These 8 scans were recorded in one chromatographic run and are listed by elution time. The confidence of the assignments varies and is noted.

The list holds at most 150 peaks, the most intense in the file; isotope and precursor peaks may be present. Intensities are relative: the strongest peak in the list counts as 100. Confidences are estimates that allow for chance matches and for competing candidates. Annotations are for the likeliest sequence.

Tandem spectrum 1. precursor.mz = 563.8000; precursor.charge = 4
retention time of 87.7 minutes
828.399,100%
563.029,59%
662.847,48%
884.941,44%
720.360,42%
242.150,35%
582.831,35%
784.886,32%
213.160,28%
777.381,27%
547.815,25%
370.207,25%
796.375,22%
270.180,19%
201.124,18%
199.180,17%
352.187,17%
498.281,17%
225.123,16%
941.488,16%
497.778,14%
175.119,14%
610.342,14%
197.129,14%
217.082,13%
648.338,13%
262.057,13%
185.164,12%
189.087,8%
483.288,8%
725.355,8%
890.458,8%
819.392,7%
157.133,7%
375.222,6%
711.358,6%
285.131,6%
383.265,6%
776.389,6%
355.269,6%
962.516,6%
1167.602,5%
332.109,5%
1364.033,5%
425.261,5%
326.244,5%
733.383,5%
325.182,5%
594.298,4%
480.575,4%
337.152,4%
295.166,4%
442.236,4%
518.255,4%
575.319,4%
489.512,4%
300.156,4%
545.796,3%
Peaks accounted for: 828.399 is y14++; 662.847 is y11++; 884.941 is y15++; 720.360 is y12++; 242.150 is b2+; 582.831 is y10++; 784.886 is y13++; 213.160 is int(VL); 370.207 is b3+; 201.124 is int(LS); 498.281 is y8++ 13C; 225.123 is b2-NH3+; 941.488 is y16++; 497.778 is y8++; 175.119 is y1+; 610.342 is y5+; 217.082 is int(SE); 185.164 is int(VL-CO); 189.087 is int(SE-CO); 483.288 is b4+; 819.392 is y14-H2O++; 711.358 is y12-H2O++; 332.109 is int(SED); 425.261 is y3+; 480.575 is y12+++; 442.236 is y11+++
First choice: IQQLLSEDC(+57.02)AVLRDNAHLR with an M+1 precursor
Confidence in the match: near certain
Alternative assignments: nothing close
Mods: carbamidomethylation on C9; Calculated mass: 2250.1539 Da; Explained intensity: 63%; Protein match: Fumarylacetoacetase (fah-1, Q94272); Observed mass: 2251.171 Da (M+1 peak); Residues the ladder does not order: I1-Q2, A10-V11, L12-D14, N15-A16, H17-L18

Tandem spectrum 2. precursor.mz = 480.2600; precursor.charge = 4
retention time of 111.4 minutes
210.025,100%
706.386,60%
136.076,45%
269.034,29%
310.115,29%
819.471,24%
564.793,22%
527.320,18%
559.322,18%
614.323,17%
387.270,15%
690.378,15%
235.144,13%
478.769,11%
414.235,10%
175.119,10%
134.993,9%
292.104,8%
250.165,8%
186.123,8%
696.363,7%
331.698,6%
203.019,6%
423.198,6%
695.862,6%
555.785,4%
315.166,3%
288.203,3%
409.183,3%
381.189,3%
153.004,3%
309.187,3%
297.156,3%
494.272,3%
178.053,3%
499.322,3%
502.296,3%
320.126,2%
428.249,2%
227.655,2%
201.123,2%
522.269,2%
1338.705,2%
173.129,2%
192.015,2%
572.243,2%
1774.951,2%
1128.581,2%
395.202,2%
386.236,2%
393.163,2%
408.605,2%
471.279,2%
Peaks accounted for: 706.386 is y6+; 136.076 is imm Y; 310.115 is int(GDH); 819.471 is y7+; 564.793 is y10++; 527.320 is b5+; 559.322 is y5+; 614.323 is y11++; 387.270 is y3+; 690.378 is b6+; 414.235 is b4+; 175.119 is y1+; 186.123 is b2+; 696.363 is y12++ 13C; 423.198 is int(GDHI); 695.862 is y12++; 555.785 is y10-H2O++; 315.166 is b3+; 288.203 is y2+; 409.183 is int(VGDH); 297.156 is b3-H2O+; 499.322 is a5+; 502.296 is y4+; 320.126 is int(FGD); 1128.581 is y10+; 386.236 is a4+
First choice: GKEVLYVGDHIFGDVLR with an M+1 precursor
Confidence in the match: near certain
Alternative assignments: nothing close
Mods: none; Calculated mass: 1916.0156 Da; Explained intensity: 59%; Protein match: Cytosolic purine 5'-nucleotidase (ntfc-1, Q95X21); Observed mass: 1917.011 Da (M+1 peak); Residues the ladder does not order: G1-K2, G8-H10

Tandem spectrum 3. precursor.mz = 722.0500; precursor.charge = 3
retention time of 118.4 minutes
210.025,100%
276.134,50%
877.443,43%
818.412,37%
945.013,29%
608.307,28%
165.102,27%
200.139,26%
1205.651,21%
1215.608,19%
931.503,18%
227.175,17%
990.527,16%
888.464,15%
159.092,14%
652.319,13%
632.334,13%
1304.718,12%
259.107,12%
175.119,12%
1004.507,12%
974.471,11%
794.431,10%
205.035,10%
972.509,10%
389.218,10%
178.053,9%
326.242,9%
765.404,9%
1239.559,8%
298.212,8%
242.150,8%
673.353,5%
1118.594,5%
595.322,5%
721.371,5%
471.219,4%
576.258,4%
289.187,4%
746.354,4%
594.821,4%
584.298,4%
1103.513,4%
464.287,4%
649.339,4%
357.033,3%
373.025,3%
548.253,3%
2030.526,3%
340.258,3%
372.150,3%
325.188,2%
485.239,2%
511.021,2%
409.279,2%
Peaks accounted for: 276.134 is b2+; 877.443 is y8+; 945.013 is y18++; 200.139 is y2-H2O+; 1205.651 is y11+; 990.527 is y9+; 888.464 is y17++; 1304.718 is y12+; 259.107 is b2-NH3+; 972.509 is y9-H2O+; 389.218 is b3+; 595.322 is y11-NH3++ 13C; 289.187 is y3+; 594.821 is y11-NH3++
First choice: FQLAN(+0.98)ADVVSKLPTNFEAAK
Confidence in the match: very likely
Alternative assignments: nothing close
Mods: deamidation on N5; Calculated mass: 2163.1212 Da; Explained intensity: 36%; Protein match: ATP synthase-coupling factor 6, mitochondrial (atp-4, O16517); Observed mass: 2163.128 Da; Residues the ladder does not order: F1-Q2, A4-V8, S10-K11, P13-E17, A18-K20

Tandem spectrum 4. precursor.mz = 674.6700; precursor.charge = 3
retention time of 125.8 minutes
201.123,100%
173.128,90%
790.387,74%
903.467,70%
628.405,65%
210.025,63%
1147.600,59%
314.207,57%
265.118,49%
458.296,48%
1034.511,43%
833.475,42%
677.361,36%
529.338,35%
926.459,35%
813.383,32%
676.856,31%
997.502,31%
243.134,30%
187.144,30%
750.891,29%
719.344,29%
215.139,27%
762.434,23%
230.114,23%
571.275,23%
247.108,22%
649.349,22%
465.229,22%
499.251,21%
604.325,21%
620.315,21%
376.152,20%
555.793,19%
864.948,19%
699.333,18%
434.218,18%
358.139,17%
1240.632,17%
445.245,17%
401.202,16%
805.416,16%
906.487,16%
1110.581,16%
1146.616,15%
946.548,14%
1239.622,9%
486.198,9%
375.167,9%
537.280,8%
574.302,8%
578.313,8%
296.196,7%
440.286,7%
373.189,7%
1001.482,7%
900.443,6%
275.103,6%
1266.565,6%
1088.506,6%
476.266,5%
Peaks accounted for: 265.118 is a2+; 677.361 is y11++ 13C; 926.459 is y7+; 813.383 is y6+; 676.856 is y11++; 997.502 is y8+; 571.275 is y4+; 499.251 is y8++; 620.315 is y10++; 376.152 is b3-H2O+; 555.793 is y9++; 864.948 is y14++; 699.333 is y5+; 434.218 is y3+; 1240.632 is y10+ 13C; 805.416 is y13-H2O++; 1110.581 is y9+; 1239.622 is y10+; 275.103 is b2-H2O+
First choice: EYTQFLELALNQHC(+57.02)VR with an M+1 precursor
Confidence in the match: near certain
Alternative assignments: nothing close
Mods: carbamidomethylation on C14; Calculated mass: 2019.9836 Da; Explained intensity: 27%; Protein match: Argonaute protein wago-1 (wago-1, Q21770); Observed mass: 2020.988 Da (M+1 peak); Residues the ladder does not order: E1-Y2, T3-F5, C14-R16

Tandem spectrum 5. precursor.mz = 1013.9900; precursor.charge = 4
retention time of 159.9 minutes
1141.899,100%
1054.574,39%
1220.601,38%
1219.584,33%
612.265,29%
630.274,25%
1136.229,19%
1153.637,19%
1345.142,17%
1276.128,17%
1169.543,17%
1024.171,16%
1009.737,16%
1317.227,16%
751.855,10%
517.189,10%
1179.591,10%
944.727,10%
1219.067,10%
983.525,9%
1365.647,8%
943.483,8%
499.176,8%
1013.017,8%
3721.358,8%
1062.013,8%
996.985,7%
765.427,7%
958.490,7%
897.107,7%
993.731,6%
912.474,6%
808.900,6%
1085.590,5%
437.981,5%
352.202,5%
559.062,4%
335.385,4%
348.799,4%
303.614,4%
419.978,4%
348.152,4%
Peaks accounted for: 1054.574 is y9+; 612.265 is b5-H2O+; 630.274 is b5+; 1153.637 is y10+; 1169.543 is y20++; 751.855 is b13++; 517.189 is b4+; 1219.067 is y21++; 983.525 is y8+; 1365.647 is b12+; 499.176 is b4-H2O+; 1062.013 is y18++; 765.427 is y6+
First choice: M(+15.99)MHTIPEEPVLAHIVSQMENESNQHVAAFTYNVLR with an M+1 precursor
Confidence in the match: long shot
Alternative assignments: M(+15.99)MHTIPEEPVLAHIVSQMENESN(+0.98)QHVAAFTYNVLR - long shot; M(+15.99)MHTIPEEPVLAHIVSQMEN(+0.98)ESNQHVAAFTYNVLR - long shot; M(+15.99)MHTIPEEPVLAHIVSQ(+0.98)MENESNQHVAAFTYNVLR - long shot
Observed mass: 4051.931 Da (M+1 peak)

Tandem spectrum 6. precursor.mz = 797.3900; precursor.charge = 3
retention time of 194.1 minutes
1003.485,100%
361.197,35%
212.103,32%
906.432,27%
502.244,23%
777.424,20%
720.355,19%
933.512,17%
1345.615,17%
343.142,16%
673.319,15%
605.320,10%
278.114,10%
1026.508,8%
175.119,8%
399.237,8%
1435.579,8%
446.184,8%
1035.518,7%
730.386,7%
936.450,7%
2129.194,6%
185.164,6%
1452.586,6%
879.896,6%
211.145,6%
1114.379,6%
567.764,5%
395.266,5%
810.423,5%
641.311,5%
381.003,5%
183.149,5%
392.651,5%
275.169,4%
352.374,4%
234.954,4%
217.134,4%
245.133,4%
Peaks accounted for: 1003.485 is y8+; 212.103 is int(PN); 906.432 is y7+; 502.244 is y8++; 720.355 is y6+; 1345.615 is y11+; 343.142 is int(PNM); 673.319 is y11++; 605.320 is y5+; 1026.508 is b8-H2O+; 175.119 is y1+; 399.237 is b3+; 446.184 is int(WMQ); 185.164 is a2+; 211.145 is int(LP); 567.764 is y9++; 641.311 is b5-NH3+; 183.149 is int(LP-CO)
First choice: LVWMQWSLPNMPWDETSIR with an M+1 precursor
Confidence in the match: very likely
Alternative assignments: nothing close
Mods: none; Calculated mass: 2388.1395 Da; Explained intensity: 64%; Protein match: Peptidase S9 prolyl oligopeptidase catalytic domain-containing protein (dpf-4, Q19086); Observed mass: 2389.148 Da (M+1 peak); Residues the ladder does not order: L1-W3, M4-L8, P9-N10, E15-I18

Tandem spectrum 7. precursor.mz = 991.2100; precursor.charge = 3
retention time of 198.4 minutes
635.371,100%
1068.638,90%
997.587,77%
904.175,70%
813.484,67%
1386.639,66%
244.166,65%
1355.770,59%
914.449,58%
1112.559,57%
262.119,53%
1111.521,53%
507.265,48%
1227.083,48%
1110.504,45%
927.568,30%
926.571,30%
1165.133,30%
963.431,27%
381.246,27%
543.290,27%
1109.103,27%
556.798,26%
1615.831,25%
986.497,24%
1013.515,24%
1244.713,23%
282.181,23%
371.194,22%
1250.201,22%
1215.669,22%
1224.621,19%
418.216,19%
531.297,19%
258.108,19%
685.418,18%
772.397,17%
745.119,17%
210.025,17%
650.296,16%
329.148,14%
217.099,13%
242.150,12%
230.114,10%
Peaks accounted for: 1068.638 is y10+; 997.587 is y9+; 813.484 is y7+; 244.166 is y2+; 262.119 is b2+; 927.568 is y8+ 13C; 926.571 is y8+; 1165.133 is y21++; 543.290 is b5+; 1244.713 is b11+; 282.181 is int(PLA); 371.194 is int(IQE); 1250.201 is y23++; 685.418 is y6+; 242.150 is int(VAA)
First choice: FNPLAVLFKDVISDDEVAAIQELAKPK with an M+1 precursor
Confidence in the match: very likely
Alternative assignments: nothing close
Mods: none; Calculated mass: 2969.6114 Da; Explained intensity: 37%; Protein match: Prolyl 4-hydroxylase subunit alpha-1 (dpy-18, Q10576); Observed mass: 2970.608 Da (M+1 peak); Residues the ladder does not order: F1-N2, P3-L4, L7-V11, I12-V17, E22-K25, P26-K27

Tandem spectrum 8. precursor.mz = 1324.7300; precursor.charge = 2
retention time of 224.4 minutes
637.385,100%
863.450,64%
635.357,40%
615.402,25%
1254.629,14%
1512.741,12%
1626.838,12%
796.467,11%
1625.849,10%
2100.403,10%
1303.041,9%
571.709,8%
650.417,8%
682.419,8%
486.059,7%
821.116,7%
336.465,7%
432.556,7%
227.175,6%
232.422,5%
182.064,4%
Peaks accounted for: 863.450 is y7+; 635.357 is y5+; 1512.741 is y12+; 682.419 is b7+; 227.175 is b2+
First choice: ILLPSSALNLLMQYNIPMPMLFK with an M+1 precursor
Confidence in the match: very likely
Alternative assignments: ILLPSSALN(+0.98)LLMQYNIPMPMLFK - long shot
Deamidation and a 13C precursor both add about 1 Da.
Mods: none; Calculated mass: 2646.4351 Da; Explained intensity: 35%; Protein match: Ubiquitin fusion degradation protein 1 homolog (ufd-1, Q19584); Observed mass: 2647.445 Da (M+1 peak); Residues the ladder does not order: L3-A7, L8-L11, M12-I16, P17-M18, P19-K23

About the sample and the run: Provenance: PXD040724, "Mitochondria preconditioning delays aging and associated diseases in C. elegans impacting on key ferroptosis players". The sample originates from Caenorhabditis elegans. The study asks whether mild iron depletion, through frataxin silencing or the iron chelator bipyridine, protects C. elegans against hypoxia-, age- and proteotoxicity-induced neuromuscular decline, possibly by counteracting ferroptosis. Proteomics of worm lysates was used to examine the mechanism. Conditions of this sample: material: whole worms; extract: tryptic digest of worm lysate. Enzyme: trypsin. The mass spectrometer was Q Exactive.